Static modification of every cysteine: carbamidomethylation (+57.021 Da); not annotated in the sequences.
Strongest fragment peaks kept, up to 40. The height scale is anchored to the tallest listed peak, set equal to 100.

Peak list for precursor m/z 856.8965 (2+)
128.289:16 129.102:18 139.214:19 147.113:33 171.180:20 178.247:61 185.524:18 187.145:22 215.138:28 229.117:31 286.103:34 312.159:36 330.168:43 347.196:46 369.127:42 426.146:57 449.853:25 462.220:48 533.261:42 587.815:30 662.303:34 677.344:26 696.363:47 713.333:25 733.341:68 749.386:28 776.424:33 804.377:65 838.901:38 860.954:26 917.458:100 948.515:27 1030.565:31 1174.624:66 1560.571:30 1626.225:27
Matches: {"SSEYDTLLAAEAN[Deamidated]AEK": "99%"}
Modifications: deamidation on N13; Chemical formula: C72H113N17O31; Intensity explained: 40%; Bonds covered: 8 of 15; Species: Caenorhabditis elegans; Order taken from the database: S1-L7, A14-E15
Fragment assignments: 129.102 -> y1-H2O+; 147.113 -> y1+; 286.103 -> b3-H2O+; 330.168 -> y3-NH3+; 347.196 -> y3+; 462.220 -> y4+; 533.261 -> y5+; 662.303 -> y6+; 733.341 -> y7+; 804.377 -> y8+; 917.458 -> y9+

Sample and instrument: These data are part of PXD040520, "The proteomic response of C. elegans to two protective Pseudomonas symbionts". Source organism: Caenorhabditis elegans. The sample: material: whole body; genotype: wild type; treatment: Pseudomonas lurida MYb11; time: 12 h post L4 (young adult); medium: peptone-free medium plates. The peptides come from proteins digested with trypsin. The spectra come from Orbitrap Fusion Lumos, and fragmentation was by HCD.